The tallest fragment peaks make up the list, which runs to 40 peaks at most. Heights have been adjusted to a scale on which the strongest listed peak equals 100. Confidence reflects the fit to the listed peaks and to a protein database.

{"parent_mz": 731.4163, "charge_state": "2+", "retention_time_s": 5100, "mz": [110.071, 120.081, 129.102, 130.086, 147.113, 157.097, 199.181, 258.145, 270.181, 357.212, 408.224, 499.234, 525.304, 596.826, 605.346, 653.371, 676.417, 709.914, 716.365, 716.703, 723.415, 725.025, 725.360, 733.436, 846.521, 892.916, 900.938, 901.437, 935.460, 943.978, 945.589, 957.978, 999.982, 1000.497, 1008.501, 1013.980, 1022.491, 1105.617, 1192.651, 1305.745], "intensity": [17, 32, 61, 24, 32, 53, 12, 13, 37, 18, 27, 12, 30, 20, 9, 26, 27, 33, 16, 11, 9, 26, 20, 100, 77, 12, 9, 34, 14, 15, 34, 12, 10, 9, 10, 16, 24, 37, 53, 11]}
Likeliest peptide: (carb)-LLSC(cam)VLGPRLYK
ID confidence: confident
Could also be: nothing close
Calculated monoisotopic mass: 1460.8174 Da
Precursor mass error: +0.5 ppm
Cleavages seen: 8 of 11
Species: Homo sapiens
Precursor neutral mass: 1460.818 Da
Fragment matches: 129.102 = a1, 130.086 = y1-NH3, 147.113 = y1, 157.097 = b1, 270.181 = b2, 357.212 = b3, 499.234 = b4-H2O, 596.826 = y10^2, 653.371 = y11^2, 676.417 = y5, 733.436 = y6, 846.521 = y7, 945.589 = y8, 1105.617 = y9, 1192.651 = y10, 1305.745 = y11

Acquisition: organism=Homo sapiens. Experimental condition: strain: U2OS; treatment: hydroxyurea; time: 24 h; extract: His10-SUMO-2 conjugate purification (denaturing). Digested with trypsin. The fragmentation method was HCD.